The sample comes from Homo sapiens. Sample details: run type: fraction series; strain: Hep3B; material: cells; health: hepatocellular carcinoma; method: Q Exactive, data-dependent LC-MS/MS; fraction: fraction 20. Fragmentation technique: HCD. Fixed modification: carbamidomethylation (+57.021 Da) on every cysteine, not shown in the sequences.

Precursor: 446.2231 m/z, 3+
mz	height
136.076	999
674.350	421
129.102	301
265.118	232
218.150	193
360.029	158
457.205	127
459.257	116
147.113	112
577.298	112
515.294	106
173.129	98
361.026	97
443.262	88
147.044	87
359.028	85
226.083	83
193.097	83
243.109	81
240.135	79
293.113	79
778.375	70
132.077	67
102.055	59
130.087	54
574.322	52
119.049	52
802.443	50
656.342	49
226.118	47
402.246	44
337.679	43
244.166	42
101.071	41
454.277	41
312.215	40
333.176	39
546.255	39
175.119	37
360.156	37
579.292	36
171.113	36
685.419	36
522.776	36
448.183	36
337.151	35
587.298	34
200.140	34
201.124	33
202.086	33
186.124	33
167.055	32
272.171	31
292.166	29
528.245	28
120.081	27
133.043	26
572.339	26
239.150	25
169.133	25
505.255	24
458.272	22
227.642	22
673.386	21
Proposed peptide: YENQKPPFDAK
Estimated confidence: 0.99
Share of listed intensity explained: 60% | Bonds covered: 8 of 10 | Order taken from the database: N3-Q4, P7-F8
Assigned peaks:
* 147.113 = y1+
* 218.150 = y2+
* 333.176 = y3+
* 577.298 = y5+
* 674.350 = y6+
* 337.679 = y6++
* 802.443 = y7+
* 522.776 = y9++
* 587.298 = y10++
* 293.113 = b2+
* 129.102 = y1-H2O+
* 130.087 = y1-NH3+
* 200.140 = y2-H2O+
* 201.124 = y2-NH3+
* 656.342 = y6-H2O+
* 265.118 = a2+
* 243.109 = int. NQ
* 360.156 = int. PFD
* 457.205 = int. PPFD
* 528.245 = int. PPFDA
* 101.071 = imm. Q
* 102.055 = imm. E
* 120.081 = imm. F
* 136.076 = imm. Y